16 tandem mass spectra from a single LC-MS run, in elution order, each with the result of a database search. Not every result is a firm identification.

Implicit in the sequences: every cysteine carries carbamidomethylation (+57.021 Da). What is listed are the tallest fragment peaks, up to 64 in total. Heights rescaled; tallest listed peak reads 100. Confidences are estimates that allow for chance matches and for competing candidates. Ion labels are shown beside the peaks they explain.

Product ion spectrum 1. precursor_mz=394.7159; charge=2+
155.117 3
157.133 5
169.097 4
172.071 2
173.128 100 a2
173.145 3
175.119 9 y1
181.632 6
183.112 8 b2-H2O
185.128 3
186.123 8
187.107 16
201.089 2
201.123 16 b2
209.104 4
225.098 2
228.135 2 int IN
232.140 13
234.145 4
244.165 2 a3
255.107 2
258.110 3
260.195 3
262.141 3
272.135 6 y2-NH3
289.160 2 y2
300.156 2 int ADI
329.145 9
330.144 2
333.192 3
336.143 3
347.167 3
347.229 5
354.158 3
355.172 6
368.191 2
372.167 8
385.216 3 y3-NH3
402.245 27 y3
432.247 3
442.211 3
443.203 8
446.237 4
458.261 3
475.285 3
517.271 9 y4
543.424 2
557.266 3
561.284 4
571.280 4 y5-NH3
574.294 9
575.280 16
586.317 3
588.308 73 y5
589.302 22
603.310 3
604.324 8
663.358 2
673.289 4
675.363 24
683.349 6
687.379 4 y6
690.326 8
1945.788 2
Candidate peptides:
- TVADINR, secure
Chemical formula: C32H57N11O12 | Calculated monoisotopic mass: 787.4188 Da | Matched intensity: 50% | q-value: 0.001 | Stretches of unproven order: none

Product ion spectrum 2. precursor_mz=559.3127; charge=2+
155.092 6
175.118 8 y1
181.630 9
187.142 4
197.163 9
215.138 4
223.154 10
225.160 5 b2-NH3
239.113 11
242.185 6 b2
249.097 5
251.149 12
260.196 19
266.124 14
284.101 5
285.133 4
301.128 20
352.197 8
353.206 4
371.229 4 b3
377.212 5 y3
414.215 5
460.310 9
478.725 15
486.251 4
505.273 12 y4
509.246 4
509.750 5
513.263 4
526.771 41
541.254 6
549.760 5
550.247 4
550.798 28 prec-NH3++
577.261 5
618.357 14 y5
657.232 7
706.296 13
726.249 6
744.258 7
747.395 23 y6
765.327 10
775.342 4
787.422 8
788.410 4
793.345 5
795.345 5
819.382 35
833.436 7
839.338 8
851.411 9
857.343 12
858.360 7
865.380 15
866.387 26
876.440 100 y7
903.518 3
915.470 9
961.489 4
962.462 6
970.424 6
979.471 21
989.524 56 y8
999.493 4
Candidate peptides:
- KIEEIQTTR, secure
Chemical formula: C47H84N14O17 | Calculated monoisotopic mass: 1116.6139 Da | Matched intensity: 35% | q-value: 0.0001 | Stretches of unproven order: none

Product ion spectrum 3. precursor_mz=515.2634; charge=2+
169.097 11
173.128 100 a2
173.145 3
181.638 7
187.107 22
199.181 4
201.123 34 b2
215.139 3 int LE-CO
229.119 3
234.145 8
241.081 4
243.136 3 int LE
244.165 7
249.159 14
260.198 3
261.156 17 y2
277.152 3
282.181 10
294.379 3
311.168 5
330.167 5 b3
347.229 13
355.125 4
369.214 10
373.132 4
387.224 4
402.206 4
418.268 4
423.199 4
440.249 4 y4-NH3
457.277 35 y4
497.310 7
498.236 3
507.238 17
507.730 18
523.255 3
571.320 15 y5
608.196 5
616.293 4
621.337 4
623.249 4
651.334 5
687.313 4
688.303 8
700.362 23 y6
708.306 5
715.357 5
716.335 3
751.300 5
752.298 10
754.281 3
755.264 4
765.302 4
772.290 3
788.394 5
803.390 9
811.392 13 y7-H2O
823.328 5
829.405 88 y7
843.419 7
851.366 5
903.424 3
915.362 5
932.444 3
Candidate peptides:
- SLEENPVNK, secure
Chemical formula: C43H72N12O17 | Calculated monoisotopic mass: 1028.5138 Da | Matched intensity: 51% | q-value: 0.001 | Stretches of unproven order: S1-L2, P6-V7, N8-K9
Likely also present: QDHDEFLK, 2+, precursor 516.24. Ions: y2 = 260.20 | y5 = 651.33 | b6 = 772.29 | y6 = 788.39 | y7 = 903.42

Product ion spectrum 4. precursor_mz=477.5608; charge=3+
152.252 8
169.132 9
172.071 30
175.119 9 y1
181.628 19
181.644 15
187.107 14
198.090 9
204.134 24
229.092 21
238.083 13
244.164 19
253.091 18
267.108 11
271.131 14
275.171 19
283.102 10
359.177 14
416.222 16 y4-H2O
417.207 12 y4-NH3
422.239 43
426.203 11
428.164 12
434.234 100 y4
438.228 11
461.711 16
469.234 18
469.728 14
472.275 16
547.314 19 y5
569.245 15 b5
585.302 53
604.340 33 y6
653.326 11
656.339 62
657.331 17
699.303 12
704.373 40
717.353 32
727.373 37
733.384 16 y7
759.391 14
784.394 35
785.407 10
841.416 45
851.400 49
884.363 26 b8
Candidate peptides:
- ASHCLEEGLGTTR, secure
Chemical formula: C57H95N19O22S | Calculated monoisotopic mass: 1429.6620 Da | Matched intensity: 23% | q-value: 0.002 | Stretches of unproven order: A1-L5, G10-T12

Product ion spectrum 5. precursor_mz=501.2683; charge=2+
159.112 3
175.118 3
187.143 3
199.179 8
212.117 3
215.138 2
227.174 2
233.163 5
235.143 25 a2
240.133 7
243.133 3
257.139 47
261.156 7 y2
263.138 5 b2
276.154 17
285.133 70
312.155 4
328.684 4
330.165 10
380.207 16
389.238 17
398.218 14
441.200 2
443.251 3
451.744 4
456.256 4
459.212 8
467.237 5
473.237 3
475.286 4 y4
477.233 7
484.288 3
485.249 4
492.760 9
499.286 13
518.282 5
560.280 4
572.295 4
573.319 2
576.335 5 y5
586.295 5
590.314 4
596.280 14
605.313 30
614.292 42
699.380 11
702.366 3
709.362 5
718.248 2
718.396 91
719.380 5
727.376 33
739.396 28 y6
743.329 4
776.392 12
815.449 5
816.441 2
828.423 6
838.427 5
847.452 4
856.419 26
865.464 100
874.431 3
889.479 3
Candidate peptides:
- YVYTTLNK, probable
Chemical formula: C47H72N10O14 | Calculated monoisotopic mass: 1000.5229 Da | Matched intensity: 9% | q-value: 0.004 | Stretches of unproven order: Y1-V2, T5-L6, N7-K8

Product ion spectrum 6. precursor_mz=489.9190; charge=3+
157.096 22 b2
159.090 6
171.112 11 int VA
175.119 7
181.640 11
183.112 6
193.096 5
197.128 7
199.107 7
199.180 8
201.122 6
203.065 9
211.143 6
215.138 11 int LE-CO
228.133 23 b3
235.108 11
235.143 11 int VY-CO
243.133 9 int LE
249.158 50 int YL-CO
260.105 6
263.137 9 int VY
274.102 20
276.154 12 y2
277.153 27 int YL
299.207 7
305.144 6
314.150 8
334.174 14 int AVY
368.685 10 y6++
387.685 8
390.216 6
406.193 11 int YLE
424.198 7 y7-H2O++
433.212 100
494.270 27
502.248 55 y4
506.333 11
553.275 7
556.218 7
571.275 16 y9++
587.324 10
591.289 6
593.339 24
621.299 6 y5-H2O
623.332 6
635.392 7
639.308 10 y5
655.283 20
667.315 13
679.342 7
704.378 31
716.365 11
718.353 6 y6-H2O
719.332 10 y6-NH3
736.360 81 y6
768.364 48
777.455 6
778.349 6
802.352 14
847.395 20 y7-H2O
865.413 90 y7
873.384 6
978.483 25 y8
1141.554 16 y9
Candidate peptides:
- GVAVYLEPHPEEK, secure
Chemical formula: C67H102N16O21 | Calculated monoisotopic mass: 1466.7405 Da | Matched intensity: 52% | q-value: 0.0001 | Stretches of unproven order: G1-V2, P10-E11, E12-K13

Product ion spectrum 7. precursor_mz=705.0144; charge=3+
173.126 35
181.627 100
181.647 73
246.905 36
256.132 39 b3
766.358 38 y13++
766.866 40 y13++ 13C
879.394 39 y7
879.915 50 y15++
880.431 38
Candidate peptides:
- GPTVQVSSDHLIQDM(+15.99)NLSR, uncertain

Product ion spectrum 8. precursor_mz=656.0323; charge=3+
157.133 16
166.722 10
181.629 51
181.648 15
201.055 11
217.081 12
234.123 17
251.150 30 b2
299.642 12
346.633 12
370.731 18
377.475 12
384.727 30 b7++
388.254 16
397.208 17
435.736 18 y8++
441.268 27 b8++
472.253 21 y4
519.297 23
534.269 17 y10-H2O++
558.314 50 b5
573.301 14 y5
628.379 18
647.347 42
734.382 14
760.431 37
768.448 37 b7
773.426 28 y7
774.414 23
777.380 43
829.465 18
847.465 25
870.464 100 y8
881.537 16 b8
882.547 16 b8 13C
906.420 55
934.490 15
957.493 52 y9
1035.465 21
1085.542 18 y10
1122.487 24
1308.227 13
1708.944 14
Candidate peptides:
- HLHGLPILQSPSLTPAER, secure
Chemical formula: C88H144N26O25 | Calculated monoisotopic mass: 1965.0796 Da | Matched intensity: 44% | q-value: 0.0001 | Stretches of unproven order: H1-L2, H3-L5, P6-I7, S12-L13, P15-R18

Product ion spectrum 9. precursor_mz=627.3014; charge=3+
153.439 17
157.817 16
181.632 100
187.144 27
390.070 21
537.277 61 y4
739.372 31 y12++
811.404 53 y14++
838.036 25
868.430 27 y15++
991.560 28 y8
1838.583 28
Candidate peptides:
- GSNGSFSDHDLLLQYAR, probable
Chemical formula: C81H122N24O28 | Calculated monoisotopic mass: 1878.8860 Da | Matched intensity: 46% | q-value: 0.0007 | Stretches of unproven order: G1-S2, G4-S5, F6-H9, D10-L13, Q14-R17

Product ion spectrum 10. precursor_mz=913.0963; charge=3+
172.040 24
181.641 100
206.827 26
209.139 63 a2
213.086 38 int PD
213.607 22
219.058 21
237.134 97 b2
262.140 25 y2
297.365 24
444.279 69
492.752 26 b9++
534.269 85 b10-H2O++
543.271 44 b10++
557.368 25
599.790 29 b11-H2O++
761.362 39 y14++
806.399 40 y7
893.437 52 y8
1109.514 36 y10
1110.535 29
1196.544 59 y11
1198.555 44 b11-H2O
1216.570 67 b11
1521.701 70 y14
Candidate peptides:
- HVPLHDLDGTMPDLSSESGQM(+15.99)VIDK, probable
Chemical formula: C115H185N31O42S2 | Calculated monoisotopic mass: 2736.2735 Da | Matched intensity: 70% | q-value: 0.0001 | Stretches of unproven order: H1-V2, P3-G9, P12-L14, S16-E17, G19-I23, D24-K25

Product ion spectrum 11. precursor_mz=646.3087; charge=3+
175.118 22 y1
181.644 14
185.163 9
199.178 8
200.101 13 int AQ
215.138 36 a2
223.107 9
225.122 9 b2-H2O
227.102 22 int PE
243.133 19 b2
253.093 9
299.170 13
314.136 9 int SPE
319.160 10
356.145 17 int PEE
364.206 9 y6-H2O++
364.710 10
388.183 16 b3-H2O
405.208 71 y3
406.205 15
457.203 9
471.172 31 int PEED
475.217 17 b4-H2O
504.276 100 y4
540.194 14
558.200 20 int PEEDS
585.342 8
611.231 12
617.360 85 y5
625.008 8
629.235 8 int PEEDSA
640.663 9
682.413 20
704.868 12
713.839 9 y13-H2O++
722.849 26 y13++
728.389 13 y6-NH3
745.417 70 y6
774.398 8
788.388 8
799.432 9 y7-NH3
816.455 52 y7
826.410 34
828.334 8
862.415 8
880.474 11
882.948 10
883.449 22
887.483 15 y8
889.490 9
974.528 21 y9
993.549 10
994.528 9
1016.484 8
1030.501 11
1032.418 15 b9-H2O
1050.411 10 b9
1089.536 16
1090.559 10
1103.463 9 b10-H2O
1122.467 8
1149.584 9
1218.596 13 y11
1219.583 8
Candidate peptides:
- ELYSPEEDSAAQLVTER, secure
Chemical formula: C82H129N21O33 | Calculated monoisotopic mass: 1935.9062 Da | Matched intensity: 66% | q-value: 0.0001 | Stretches of unproven order: E1-L2, Y3-S4, P5-E6, E7-D8, T15-E16

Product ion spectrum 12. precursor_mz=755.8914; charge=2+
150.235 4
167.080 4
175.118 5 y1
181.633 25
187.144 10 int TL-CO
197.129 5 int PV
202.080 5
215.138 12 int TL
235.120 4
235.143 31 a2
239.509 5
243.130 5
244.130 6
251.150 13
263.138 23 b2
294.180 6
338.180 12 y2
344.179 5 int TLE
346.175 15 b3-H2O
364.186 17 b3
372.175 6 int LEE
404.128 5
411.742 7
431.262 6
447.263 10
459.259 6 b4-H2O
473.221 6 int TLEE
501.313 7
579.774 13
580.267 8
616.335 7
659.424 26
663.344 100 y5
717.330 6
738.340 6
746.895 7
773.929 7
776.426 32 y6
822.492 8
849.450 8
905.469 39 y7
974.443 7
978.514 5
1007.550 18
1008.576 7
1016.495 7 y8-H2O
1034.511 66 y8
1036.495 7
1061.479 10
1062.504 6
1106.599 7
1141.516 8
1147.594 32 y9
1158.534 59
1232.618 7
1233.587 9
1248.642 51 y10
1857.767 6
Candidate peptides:
- VYTLEEIPVEYR, secure
Chemical formula: C70H107N15O22 | Calculated monoisotopic mass: 1509.7715 Da | Matched intensity: 57% | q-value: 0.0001 | Stretches of unproven order: V1-Y2, P8-E10
Likely also present: HLPVLVYANVPSENDDLVNR, 3+, precursor 755.39. Ions: b2 = 251.15 | y4 = 501.31 | y5 = 616.34 | b6 = 659.42 | y9 = 1061.48 | y10 = 1158.53

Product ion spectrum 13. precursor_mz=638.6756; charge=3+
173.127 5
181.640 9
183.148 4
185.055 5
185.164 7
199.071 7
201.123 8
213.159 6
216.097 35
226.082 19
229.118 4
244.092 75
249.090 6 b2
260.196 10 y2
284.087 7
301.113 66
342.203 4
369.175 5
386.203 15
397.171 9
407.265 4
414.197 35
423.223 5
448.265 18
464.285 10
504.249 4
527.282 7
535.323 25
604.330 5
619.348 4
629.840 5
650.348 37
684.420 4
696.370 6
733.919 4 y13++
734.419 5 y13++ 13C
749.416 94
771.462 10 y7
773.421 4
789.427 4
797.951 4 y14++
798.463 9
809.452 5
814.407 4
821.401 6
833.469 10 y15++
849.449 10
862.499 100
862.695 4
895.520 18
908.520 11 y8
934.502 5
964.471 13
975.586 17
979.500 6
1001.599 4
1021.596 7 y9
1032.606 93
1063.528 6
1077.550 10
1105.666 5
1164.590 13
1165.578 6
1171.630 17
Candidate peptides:
- M(+15.99)TAQNFAIIHSPIDVLK, probable
Chemical formula: C86H140N22O25S | Calculated monoisotopic mass: 1913.0081 Da | Matched intensity: 7% | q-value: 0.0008 | Stretches of unproven order: M1-T2, N5-I8, S11-V15, L16-K17
Likely also present: IKDPNQLPLPPVDLNIK, 3+, precursor 638.71. Ions: b6 = 696.37 | b7 = 809.45 | y8 = 895.52 | y10 = 1105.67

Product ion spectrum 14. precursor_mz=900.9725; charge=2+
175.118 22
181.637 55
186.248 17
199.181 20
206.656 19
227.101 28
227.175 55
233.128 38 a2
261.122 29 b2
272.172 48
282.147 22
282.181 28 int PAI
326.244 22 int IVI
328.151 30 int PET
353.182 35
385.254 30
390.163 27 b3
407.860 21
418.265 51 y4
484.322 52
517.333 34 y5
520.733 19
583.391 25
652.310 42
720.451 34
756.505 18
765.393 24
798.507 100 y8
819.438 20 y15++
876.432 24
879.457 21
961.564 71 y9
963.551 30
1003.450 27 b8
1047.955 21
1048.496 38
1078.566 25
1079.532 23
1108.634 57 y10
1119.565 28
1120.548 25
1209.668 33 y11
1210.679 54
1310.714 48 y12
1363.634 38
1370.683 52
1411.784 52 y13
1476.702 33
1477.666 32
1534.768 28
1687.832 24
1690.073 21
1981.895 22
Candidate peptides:
- YPETTTFYPAIVIGTK, secure
Chemical formula: C86H129N17O25 | Calculated monoisotopic mass: 1799.9346 Da | Matched intensity: 37% | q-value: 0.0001 | Stretches of unproven order: P9-I11, I13-K16

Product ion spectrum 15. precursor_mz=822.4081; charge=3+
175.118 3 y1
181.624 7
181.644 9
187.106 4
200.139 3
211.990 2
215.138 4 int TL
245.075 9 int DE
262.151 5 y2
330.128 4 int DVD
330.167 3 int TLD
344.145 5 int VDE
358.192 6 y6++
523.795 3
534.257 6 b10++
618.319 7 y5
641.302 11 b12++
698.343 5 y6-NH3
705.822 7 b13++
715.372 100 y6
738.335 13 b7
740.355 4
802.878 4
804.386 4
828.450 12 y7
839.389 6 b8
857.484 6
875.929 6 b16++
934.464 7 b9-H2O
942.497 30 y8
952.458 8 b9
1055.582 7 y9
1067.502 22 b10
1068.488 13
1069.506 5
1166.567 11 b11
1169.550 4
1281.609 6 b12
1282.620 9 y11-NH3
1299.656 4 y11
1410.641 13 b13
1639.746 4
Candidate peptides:
- SALDHDVTLDVDELNIPNEISR, secure
Chemical formula: C104H169N29O40 | Calculated monoisotopic mass: 2464.2082 Da | Matched intensity: 82% | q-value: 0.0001 | Stretches of unproven order: S1-V7, N18-I20

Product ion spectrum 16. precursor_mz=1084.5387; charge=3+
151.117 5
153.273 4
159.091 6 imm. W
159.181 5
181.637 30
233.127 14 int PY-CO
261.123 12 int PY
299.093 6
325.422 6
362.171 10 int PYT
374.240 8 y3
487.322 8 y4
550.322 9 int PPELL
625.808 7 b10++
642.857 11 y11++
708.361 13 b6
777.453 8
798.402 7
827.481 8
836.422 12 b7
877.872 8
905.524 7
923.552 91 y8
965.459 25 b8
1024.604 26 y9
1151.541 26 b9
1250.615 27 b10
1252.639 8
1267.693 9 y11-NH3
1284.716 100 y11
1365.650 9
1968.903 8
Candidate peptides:
- HQLSELQEWVNDNCTLPYTPPELLNLK, probable
Chemical formula: C145H223N37O46S | Calculated monoisotopic mass: 3250.5969 Da | Matched intensity: 77% | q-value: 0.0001 | Stretches of unproven order: H1-L6, N11-L16, P17-Y18, P20-L23, N25-K27

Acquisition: The sample originates from Saccharomyces cerevisiae. Experimental condition: strain: BY4741; material: isolated vacuoles; genotype: vps35 deletion; time: stationary phase. The peptides result from digestion with trypsin. MS instrument: Orbitrap Eclipse | fragmentation: HCD.